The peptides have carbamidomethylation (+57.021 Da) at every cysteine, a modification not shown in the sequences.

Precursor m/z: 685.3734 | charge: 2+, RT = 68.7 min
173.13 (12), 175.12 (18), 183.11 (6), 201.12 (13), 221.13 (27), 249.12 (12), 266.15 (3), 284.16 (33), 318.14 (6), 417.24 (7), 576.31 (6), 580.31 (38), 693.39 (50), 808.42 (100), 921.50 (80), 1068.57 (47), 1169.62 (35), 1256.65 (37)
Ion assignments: [(175.12, "y1"), (417.24, "y3"), (580.31, "y4"), (693.39, "y5"), (808.42, "y6"), (921.50, "y7"), (1068.57, "y8"), (1169.62, "y9"), (1256.65, "y10"), (201.12, "b2"), (576.31, "y9-H2O++"), (183.11, "b2-H2O"), (284.16, "b3-H2O"), (173.13, "a2"), (221.13, "TF-CO internal"), (249.12, "TF internal")]
Candidates, best first:
* ISTFLDIYIQ[+0.9840]R (confidence 0.98)
PTMs: deamidation on Q10
Calculated monoisotopic mass: 1368.7289 Da
Mass error: +2.4 ppm
Share of listed intensity explained: 98%
Bonds covered: 9 of 10
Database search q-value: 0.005
Order taken from the database: I9-Q10

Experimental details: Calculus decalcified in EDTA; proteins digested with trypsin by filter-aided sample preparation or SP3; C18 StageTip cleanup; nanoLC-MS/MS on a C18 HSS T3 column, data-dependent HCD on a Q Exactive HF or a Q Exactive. Recorded for this sample: organism: Homo sapiens; material: dental calculus (ancient). Protease used: trypsin. Run on Q Exactive HF.